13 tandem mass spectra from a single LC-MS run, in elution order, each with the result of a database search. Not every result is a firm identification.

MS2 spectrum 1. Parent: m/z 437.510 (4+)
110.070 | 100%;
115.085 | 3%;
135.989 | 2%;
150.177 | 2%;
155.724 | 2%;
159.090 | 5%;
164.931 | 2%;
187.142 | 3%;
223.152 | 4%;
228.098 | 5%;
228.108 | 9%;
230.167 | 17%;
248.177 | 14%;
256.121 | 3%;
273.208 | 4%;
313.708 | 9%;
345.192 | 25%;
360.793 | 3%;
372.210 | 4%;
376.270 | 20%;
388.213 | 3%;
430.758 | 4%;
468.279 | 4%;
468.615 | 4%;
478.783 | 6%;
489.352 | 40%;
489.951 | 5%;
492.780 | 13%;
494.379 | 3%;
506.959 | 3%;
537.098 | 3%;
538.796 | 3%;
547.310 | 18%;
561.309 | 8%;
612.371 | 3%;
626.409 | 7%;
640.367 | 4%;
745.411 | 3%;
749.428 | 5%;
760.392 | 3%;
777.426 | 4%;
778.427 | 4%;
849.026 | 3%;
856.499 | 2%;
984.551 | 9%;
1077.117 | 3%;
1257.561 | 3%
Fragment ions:
110.07 → imm(H)
489.35 → y2
345.19 → b1
376.27 → y1
230.17 → whole tag
492.78 → b6++
984.55 → b6
313.71 → y3++
561.31 → b7++
626.41 → y3
468.62 → y9+++ isotope
372.21 → b4++
468.28 → y9+++
856.50 → b5
Proposed peptide: [+229.1629]-DLREIQHHLK[+229.1629]
Confidence in the match: almost certain, 99%
Calculated mass: 1746.0306 Da
Bonds covered: 7 of 9

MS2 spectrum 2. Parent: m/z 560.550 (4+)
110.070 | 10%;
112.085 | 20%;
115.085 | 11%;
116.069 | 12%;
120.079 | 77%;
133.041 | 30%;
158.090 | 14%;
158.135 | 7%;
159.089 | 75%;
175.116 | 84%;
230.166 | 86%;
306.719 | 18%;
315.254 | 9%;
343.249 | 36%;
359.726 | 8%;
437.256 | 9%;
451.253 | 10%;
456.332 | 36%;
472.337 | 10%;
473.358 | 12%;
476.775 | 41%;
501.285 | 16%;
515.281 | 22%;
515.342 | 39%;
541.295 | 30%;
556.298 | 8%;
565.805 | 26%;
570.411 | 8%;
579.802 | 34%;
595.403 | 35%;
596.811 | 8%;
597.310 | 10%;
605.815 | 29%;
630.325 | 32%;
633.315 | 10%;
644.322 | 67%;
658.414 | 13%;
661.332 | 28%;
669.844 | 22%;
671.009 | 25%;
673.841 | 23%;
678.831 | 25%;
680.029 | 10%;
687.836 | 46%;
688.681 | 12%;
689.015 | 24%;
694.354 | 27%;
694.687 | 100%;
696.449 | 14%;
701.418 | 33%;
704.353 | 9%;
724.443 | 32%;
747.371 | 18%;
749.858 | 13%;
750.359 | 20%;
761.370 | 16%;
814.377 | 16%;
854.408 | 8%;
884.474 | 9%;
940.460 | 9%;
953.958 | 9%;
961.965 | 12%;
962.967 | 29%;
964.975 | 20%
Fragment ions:
230.17 → whole tag
175.12 → y1
120.08 → imm(F)
159.09 → imm(W)
644.32 → b8++
687.84 → b9++
476.78 → y5++
515.34 → y2-NH3
456.33 → b2
343.25 → b1
595.40 → b3-NH3
579.80 → b7++
701.42 → y3-NH3
724.44 → b4-NH3
541.30 → y6++
133.04 → imm(C(cam))
605.82 → y7++
661.33 → y8-NH3++
678.83 → b9-H2O++
515.28 → b6++
669.84 → y8++
750.36 → y9++ isotope
112.09 → imm(R-NH3)
306.72 → b3++
761.37 → b10++
814.38 → y10++
158.09 → y1-NH3
749.86 → y9++
451.25 → b5++
597.31 → y7-H2O++ isotope
315.25 → a1
884.47 → b5-NH3
940.46 → y12-NH3++
854.41 → b11++
556.30 → precursor-NH3++++
359.73 → y3++
596.81 → y7-H2O++
Proposed peptide: [+229.1629]-IIREC[+57.0215]QEESFWK[+229.1629]R
Confidence in the match: almost certain, 99%
Calculated mass: 2238.1985 Da
Bonds covered: 12 of 12

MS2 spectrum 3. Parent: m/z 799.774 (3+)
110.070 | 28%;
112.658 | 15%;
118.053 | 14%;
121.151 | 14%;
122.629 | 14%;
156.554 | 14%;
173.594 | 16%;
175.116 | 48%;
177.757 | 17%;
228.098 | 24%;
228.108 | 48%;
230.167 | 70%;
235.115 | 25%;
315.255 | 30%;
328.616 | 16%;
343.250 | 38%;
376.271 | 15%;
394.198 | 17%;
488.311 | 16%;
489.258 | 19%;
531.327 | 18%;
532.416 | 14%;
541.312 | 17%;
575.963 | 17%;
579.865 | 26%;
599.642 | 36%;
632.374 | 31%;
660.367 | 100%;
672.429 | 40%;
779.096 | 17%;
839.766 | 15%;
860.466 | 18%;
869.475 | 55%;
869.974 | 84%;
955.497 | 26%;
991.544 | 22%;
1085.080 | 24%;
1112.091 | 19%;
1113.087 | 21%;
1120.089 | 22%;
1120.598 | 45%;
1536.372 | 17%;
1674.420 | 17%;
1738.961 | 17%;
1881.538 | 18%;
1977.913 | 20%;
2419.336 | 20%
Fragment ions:
660.37 → b4
869.97 → y13++ isotope
230.17 → whole tag
869.48 → y13++
175.12 → y1
672.43 → y6
343.25 → b1
632.37 → a4
315.26 → a1
110.07 → imm(H)
955.50 → b13++
579.87 → y8++
489.26 → b7-H2O++
1112.09 → b16++
531.33 → b3
860.47 → y13-H2O++
488.31 → y4
Proposed peptide: [+229.1629]-LTSEPHTEDK[+229.1629]EALVTIR
Confidence in the match: highly likely, 90%
Calculated mass: 2396.3317 Da
Bonds covered: 7 of 16

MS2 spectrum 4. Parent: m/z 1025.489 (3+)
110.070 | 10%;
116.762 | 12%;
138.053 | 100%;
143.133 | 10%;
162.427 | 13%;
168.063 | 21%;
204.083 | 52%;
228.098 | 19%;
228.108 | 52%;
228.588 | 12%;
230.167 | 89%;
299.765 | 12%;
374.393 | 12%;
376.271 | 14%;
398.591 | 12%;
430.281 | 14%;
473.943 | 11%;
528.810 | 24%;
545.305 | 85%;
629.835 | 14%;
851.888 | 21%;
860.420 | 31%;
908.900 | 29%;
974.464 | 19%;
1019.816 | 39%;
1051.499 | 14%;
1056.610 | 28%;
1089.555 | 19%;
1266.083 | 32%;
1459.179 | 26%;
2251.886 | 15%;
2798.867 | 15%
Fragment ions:
230.17 → whole tag
545.31 → b3
1019.82 → precursor-NH3+++
860.42 → b5
908.90 → b13++
1056.61 → y4
528.81 → y4++
974.46 → b6
430.28 → b2
376.27 → y1
629.84 → y6++
Proposed peptide: [+229.1629]-SLDWENPTEREDDSDK[+229.1629]YC[+57.0215]K[+229.1629]
Confidence in the match: highly likely, 90%
Calculated mass: 3073.4907 Da
Bonds covered: 7 of 18

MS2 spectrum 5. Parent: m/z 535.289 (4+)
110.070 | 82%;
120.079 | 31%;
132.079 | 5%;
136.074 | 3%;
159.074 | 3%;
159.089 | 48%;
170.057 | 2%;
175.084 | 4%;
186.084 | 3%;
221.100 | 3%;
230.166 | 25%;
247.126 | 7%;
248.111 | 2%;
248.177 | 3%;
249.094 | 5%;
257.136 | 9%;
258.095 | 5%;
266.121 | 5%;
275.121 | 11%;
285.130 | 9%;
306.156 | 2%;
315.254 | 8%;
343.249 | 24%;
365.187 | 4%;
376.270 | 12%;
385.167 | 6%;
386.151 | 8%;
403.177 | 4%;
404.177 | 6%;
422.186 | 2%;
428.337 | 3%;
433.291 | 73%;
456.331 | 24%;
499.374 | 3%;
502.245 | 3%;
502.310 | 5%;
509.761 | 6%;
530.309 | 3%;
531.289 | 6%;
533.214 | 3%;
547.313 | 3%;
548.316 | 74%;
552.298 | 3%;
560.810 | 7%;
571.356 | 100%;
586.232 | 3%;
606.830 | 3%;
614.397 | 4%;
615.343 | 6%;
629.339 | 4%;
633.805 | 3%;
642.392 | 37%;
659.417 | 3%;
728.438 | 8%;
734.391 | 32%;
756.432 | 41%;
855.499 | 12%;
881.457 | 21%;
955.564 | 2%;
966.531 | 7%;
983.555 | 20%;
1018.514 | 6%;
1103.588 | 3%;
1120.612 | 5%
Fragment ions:
571.36 → b3
110.07 → imm(H)
548.32 → y3
433.29 → y2
159.09 → imm(W)
756.43 → b5
642.39 → b4
734.39 → y4
120.08 → imm(F)
230.17 → whole tag
343.25 → b1
456.33 → b2
881.46 → y5
983.56 → b7
376.27 → y1
855.50 → b6
275.12 → internal HH
285.13 → internal HF
257.14 → internal HF-CO
728.44 → a5
315.25 → a1
966.53 → b7-NH3
560.81 → b8++
247.13 → internal HH-CO
531.29 → y3-NH3
1018.51 → y6
509.76 → y6++
1120.61 → b8
266.12 → internal QH
365.19 → internal VQH
629.34 → b9++
403.18 → internal QHH
614.40 → a4
552.30 → b8-NH3++
428.34 → a2
530.31 → y3-H2O
186.08 → internal AN
502.25 → internal VQHH
586.23 → internal HFWD
633.81 → y8-NH3++
1103.59 → b8-NH3
422.19 → internal HHF
955.56 → a7
Proposed peptide: [+229.1629]-LIDANVQHHFWDGK[+229.1629]
Confidence in the match: almost certain, 99%
Calculated mass: 2137.1475 Da
Bonds covered: 13 of 13

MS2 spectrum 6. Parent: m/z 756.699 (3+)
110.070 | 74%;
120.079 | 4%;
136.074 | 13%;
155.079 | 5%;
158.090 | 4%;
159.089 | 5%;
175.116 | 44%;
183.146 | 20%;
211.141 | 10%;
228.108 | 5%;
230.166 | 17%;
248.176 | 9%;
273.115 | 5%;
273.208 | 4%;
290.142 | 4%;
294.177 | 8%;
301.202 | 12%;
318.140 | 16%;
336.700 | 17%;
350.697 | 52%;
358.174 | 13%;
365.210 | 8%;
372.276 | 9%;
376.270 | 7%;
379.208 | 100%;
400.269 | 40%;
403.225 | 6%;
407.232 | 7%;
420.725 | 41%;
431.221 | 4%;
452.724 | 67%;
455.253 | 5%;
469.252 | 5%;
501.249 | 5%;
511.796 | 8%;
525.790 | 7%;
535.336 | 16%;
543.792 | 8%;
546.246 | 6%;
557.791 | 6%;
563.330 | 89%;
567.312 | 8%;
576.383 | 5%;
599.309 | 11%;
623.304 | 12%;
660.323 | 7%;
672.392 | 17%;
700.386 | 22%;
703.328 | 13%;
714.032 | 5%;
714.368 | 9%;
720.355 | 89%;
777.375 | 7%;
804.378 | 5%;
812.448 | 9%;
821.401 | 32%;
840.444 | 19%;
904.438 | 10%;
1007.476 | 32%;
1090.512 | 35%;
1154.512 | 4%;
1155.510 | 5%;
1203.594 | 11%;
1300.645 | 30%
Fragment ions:
379.21 → b5++
563.33 → b3
720.36 → y6
110.07 → imm(H)
452.72 → b6++
350.70 → b4++
175.12 → y1
400.27 → b2
1090.51 → y9-CH4SO
1007.48 → y8
821.40 → y7
1300.65 → y11-CH4SO
700.39 → b4
183.15 → internal PL-CO
840.44 → b6-CH4SO
672.39 → a4
230.17 → whole tag
318.14 → internal PGY
535.34 → a3
358.17 → internal M[+15.9949]PL
703.33 → y6-NH3
136.07 → imm(Y)
301.20 → b1
623.30 → y5
1203.59 → y10-CH4SO
211.14 → internal PL
904.44 → b6
372.28 → a2
546.25 → internal PGYLD
403.23 → y3
557.79 → b8++
155.08 → internal PG
1155.51 → y9 isotope
501.25 → b7++
273.12 → y2-NH3
804.38 → y7-NH3
159.09 → imm(W)
273.21 → a1
290.14 → y2
1154.51 → y9
158.09 → y1-NH3
431.22 → internal PGYL
Proposed peptide: [+229.1629]-AVYHGM[+15.9949]PLM[+15.9949]WTPGYLDR
Confidence in the match: almost certain, 99%
Calculated mass: 2267.1070 Da
Bonds covered: 15 of 16

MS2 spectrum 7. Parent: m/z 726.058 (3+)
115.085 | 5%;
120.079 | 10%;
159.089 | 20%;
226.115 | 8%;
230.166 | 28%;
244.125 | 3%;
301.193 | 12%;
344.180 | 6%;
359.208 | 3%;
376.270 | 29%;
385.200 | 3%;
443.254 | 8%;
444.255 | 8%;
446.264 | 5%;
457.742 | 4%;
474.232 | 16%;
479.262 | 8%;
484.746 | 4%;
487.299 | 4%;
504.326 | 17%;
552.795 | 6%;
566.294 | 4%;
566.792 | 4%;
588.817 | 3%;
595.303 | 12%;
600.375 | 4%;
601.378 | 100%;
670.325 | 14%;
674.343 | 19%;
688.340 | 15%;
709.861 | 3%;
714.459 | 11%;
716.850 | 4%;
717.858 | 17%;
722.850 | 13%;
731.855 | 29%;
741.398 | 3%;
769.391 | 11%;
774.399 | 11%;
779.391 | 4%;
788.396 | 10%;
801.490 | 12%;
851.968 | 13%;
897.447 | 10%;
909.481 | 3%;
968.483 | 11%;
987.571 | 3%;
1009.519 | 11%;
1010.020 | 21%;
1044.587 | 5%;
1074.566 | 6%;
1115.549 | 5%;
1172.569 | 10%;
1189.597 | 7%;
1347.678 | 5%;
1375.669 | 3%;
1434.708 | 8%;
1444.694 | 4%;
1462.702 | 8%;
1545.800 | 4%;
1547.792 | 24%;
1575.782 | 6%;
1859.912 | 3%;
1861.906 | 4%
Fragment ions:
601.38 → y3
376.27 → y1
731.86 → b11++
230.17 → whole tag
1547.79 → a12
159.09 → imm(W)
504.33 → y2
474.23 → b2
688.34 → b10++
670.33 → b4-NH3
722.85 → b11-H2O++
851.97 → y13++
801.49 → y5
301.19 → y3++
595.30 → b9++
968.48 → b7-NH3
769.39 → b5-NH3
714.46 → y4
897.45 → b6-NH3
788.40 → b12++
120.08 → imm(F)
1172.57 → b9-NH3
1462.70 → b11
226.12 → internal PQ
1434.71 → a11
1189.60 → b9
344.18 → b4++
1575.78 → b12
1115.55 → b8-NH3
1347.68 → a10
1044.59 → y7
1444.69 → b11-H2O
484.75 → b7-NH3++
566.79 → b8++
457.74 → b6++
487.30 → y2-NH3
779.39 → b12-H2O++
359.21 → b1
385.20 → b5-NH3++
909.48 → y14++
1375.67 → b10
987.57 → y6
Proposed peptide: [+229.1629]-EDGRVQAFGWSLPQK[+229.1629]
Confidence in the match: almost certain, 99%
Calculated mass: 2175.1842 Da
Bonds covered: 11 of 14

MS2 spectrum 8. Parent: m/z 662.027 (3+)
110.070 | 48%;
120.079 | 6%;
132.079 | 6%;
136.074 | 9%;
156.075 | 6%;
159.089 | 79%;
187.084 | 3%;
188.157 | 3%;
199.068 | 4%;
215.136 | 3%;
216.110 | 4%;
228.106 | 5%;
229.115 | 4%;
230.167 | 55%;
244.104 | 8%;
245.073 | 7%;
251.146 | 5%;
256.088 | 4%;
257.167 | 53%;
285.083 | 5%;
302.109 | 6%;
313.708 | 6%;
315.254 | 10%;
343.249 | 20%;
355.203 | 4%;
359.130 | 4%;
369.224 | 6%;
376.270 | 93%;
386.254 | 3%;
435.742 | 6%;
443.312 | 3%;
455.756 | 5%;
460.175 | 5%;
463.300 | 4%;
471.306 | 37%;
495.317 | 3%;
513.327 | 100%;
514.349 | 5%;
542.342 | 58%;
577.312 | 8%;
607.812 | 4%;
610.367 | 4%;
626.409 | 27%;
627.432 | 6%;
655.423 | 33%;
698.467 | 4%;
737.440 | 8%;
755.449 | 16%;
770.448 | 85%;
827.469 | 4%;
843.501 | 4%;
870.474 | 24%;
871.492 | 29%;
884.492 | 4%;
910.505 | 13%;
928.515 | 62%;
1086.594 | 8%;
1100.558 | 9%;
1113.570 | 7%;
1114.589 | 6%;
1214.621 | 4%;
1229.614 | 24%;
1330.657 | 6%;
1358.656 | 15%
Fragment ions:
513.33 → y2
376.27 → y1
770.45 → b5
159.09 → imm(W)
928.52 → b7
542.34 → b3
230.17 → whole tag
257.17 → y2++
110.07 → imm(H)
471.31 → b2
655.42 → b4
871.49 → b6
626.41 → y3
343.25 → b1
755.45 → y4
910.51 → b7-H2O
315.25 → a1
244.10 → internal GW
1086.59 → a8
737.44 → y4-H2O
627.43 → a4
1114.59 → b8
313.71 → y3++
369.22 → y4-H2O++
514.35 → a3
251.15 → internal LH
460.18 → internal DTGW
216.11 → internal GW-CO
843.50 → a6
229.12 → internal LD
443.31 → a2
495.32 → y2-H2O
Proposed peptide: [+229.1629]-LQALDTGWNELHK[+229.1629] at M+1
Confidence in the match: highly likely, 90%
Calculated mass: 1982.0991 Da
Bonds covered: 12 of 12

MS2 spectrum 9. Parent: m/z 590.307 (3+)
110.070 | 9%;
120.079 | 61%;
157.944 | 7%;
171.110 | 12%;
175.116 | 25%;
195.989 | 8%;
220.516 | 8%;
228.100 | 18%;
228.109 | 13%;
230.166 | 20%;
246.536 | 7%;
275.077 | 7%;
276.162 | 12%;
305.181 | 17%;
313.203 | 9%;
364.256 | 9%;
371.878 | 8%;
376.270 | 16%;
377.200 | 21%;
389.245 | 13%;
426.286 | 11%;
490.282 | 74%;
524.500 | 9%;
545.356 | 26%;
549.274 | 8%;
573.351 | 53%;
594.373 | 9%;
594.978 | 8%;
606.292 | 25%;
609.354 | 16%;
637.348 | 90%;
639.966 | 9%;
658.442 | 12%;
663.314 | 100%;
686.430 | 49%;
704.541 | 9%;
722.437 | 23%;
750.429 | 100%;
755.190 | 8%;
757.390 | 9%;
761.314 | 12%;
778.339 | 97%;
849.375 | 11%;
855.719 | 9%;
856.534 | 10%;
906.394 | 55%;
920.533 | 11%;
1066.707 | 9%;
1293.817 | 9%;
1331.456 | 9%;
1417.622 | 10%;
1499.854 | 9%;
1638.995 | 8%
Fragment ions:
663.31 → y6
750.43 → b4
778.34 → y7
637.35 → b3
490.28 → b2
120.08 → imm(F)
906.39 → y9
573.35 → b3-CH4SO
686.43 → b4-CH4SO
606.29 → y5
175.12 → y1
722.44 → a4
377.20 → b1
230.17 → whole tag
609.35 → a3
389.25 → y3
171.11 → internal LG
761.31 → y7-NH3
276.16 → y2
426.29 → b2-CH4SO
920.53 → b6
849.38 → y8
856.53 → b6-CH4SO
549.27 → y4
275.08 → internal GGC[+57.0215]
Proposed peptide: [+229.1629]-M[+15.9949]LFLLGADGGC[+57.0215]ITR
Confidence in the match: almost certain, 99%
Calculated mass: 1767.9215 Da
Bonds covered: 13 of 13

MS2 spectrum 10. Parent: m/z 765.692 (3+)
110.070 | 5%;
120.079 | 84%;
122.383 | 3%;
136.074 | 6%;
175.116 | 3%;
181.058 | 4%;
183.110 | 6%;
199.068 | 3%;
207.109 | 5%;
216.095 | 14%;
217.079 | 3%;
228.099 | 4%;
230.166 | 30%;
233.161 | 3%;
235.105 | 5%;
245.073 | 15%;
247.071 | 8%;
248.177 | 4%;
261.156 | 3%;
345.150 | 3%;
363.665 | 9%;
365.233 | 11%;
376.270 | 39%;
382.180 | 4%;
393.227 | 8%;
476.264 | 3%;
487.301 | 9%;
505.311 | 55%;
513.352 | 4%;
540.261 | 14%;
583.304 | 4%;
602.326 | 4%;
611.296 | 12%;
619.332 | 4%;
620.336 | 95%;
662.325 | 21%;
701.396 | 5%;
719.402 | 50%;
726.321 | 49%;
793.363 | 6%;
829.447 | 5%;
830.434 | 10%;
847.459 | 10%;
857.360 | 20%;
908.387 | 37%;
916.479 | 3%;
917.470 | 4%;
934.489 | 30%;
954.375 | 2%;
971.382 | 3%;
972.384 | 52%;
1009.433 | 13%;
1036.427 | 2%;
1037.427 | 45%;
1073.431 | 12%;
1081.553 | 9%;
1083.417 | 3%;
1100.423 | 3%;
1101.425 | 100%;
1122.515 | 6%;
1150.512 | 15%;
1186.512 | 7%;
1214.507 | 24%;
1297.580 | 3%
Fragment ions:
1101.43 → b7
620.34 → y3
120.08 → imm(F)
505.31 → y2
972.38 → b6
719.40 → y4
726.32 → b4
1037.43 → b7-CH4SO
376.27 → y1
908.39 → b6-CH4SO
230.17 → whole tag
934.49 → y6
1214.51 → b8
662.33 → b4-CH4SO
857.36 → b5
1150.51 → b8-CH4SO
245.07 → internal DE
216.10 → internal SQ
540.26 → b2
611.30 → b3
1073.43 → a7
365.23 → a1
830.43 → y5-NH3
847.46 → y5
487.30 → y2-H2O
1081.55 → y7
393.23 → b1
247.07 → internal DM
1186.51 → a8
136.07 → imm(Y)
793.36 → b5-CH4SO
701.40 → y4-H2O
207.11 → internal FS-CO
829.45 → y5-H2O
235.11 → internal FS
602.33 → y3-H2O
583.30 → a3
917.47 → y6-NH3
916.48 → y6-H2O
217.08 → internal DE-CO
476.26 → b2-CH4SO
1083.42 → b7-H2O
1297.58 → b9-CH4SO
261.16 → internal LF
233.16 → internal LF-CO
954.38 → b6-H2O
Proposed peptide: [+229.1629]-YM[+15.9949]ADMDELFSQVDEK[+229.1629]
Confidence in the match: almost certain, 99%
Calculated mass: 2294.0852 Da
Bonds covered: 14 of 14

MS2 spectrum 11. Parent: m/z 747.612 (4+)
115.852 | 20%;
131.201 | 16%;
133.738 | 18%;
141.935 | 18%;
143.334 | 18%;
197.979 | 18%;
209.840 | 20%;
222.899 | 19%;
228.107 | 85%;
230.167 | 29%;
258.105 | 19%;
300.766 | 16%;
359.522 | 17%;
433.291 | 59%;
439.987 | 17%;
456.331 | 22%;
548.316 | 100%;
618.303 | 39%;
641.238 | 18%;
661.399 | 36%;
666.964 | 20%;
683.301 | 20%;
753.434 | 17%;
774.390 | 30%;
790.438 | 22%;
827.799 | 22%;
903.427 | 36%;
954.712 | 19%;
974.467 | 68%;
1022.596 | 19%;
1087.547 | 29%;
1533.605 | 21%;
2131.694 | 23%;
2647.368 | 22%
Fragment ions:
548.32 → y3
974.47 → b7
433.29 → y2
618.30 → b3
661.40 → y4
903.43 → b6
774.39 → b5
1087.55 → b8
230.17 → whole tag
790.44 → y5
258.11 → internal QE
Proposed peptide: [+229.1629]-LC[+57.0215]DVGEAIQEVM[+15.9949]ESYEVEIDGK[+229.1629]
Confidence in the match: highly likely, 90%
Calculated mass: 2986.4557 Da
Bonds covered: 9 of 21

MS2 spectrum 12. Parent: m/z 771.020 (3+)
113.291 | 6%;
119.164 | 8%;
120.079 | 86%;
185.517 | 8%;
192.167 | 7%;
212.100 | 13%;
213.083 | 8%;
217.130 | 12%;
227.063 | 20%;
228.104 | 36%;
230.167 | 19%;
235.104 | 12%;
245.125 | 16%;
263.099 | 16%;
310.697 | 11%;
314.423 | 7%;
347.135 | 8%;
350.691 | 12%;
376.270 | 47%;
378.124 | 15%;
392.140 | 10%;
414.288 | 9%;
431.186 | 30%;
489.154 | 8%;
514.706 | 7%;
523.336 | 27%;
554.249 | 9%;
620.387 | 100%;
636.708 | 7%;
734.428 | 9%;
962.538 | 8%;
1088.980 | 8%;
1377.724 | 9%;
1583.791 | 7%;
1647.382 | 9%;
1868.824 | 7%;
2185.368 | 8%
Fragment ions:
620.39 → y3
120.08 → imm(F)
376.27 → y1
431.19 → internal PFAD
523.34 → y2
227.06 → b2-H2O
230.17 → whole tag
263.10 → internal DF
245.13 → internal PF
378.12 → internal DFD
212.10 → internal NP
235.10 → internal DF-CO
217.13 → internal PF-CO
310.70 → y3++
392.14 → b3
734.43 → y4
554.25 → internal PDLNN
489.15 → b4-H2O
213.08 → internal DP
Proposed peptide: [+42.0106]-SDFDSNPFADPDLNNPFK[+229.1629]
Confidence in the match: highly likely, 90%
Calculated mass: 2310.0643 Da
Bonds covered: 5 of 17

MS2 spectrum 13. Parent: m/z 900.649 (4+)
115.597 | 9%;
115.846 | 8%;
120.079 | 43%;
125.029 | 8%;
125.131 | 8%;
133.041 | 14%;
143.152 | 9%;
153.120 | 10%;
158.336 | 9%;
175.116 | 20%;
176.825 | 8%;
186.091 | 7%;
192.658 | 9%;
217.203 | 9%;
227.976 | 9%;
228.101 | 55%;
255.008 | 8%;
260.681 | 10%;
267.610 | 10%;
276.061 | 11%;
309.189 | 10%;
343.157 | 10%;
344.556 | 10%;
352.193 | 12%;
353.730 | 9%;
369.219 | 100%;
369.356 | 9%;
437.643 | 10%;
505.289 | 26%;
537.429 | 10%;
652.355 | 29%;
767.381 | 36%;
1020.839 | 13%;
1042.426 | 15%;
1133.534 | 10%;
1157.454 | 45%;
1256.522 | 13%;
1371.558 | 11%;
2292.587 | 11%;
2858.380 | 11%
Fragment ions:
369.22 → y3
1157.45 → b8
120.08 → imm(F)
767.38 → b5
652.36 → b4
505.29 → b3
175.12 → y1
1042.43 → b7
133.04 → imm(C(cam))
1256.52 → b9
352.19 → y3-NH3
276.06 → internal DC[+57.0215]
343.16 → internal DNL
Proposed peptide: [+229.1629]-GFAFDC[+57.0215]DDVNFTTDNLC[+57.0215]FVGLM[+15.9949]SMIDPPR
Confidence in the match: less likely, 35%
Alternative assignments: [+229.1629]-GFAFDC[+57.0215]DDVNFTTDNLC[+57.0215]FVGLMSM[+15.9949]IDPPR [less likely, 25%]; something unlisted [about even, 40%]

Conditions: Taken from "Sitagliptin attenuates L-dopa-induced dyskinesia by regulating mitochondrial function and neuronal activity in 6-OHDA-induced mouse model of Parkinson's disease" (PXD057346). Sample source (organism): Mus musculus. Conditions of this sample: run type: fraction series; material: striatum; mixed conditions: vehicle + L-dopa and sitagliptin + L-dopa; fraction: fraction 09. The proteins underwent trypsin digestion. Note that the data were acquired on Orbitrap Exploris 240 with HCD fragmentation.